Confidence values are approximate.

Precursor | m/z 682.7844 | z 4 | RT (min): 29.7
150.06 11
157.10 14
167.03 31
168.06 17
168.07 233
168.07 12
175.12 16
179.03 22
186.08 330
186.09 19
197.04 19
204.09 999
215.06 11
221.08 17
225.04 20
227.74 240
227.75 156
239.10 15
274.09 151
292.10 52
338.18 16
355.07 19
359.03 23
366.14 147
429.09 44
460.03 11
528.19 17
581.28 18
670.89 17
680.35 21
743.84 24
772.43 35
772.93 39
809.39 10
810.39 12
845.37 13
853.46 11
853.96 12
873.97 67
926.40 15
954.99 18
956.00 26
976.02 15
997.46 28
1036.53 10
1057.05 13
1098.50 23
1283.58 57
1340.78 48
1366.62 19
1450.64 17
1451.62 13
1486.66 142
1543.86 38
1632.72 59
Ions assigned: y1+ +R (175.12) | y2+ +Y (338.18) | y4+ +GW (581.28) | y5+ +V (680.35) | y6+ +E (809.39) | y8+ +GM (997.46) | y9+ +T (1098.50) | b2+ +NA (186.09) | b2-H2O+ (168.07) | ox HexNAc-2H2O (168.07) | ox HexNAc-H2O (186.08) | ox HexNAc (204.09) | ox HexHexNAc (366.14) | ox Hex2HexNAc (528.19) | Y1++ (743.84) | Y2++ (845.37) | Y3++ (926.40) | Y0+ (1283.58) | Y1+ (1486.66) | Y1+Fuc+ (1632.72) | internal VG (157.10)
Suggested sequence: NATGMEVGWYR carrying about 1445 Da of N-glycan of unsettled composition
Estimated probability: 0.90

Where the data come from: The protease used was trypsin. These are HCD spectra.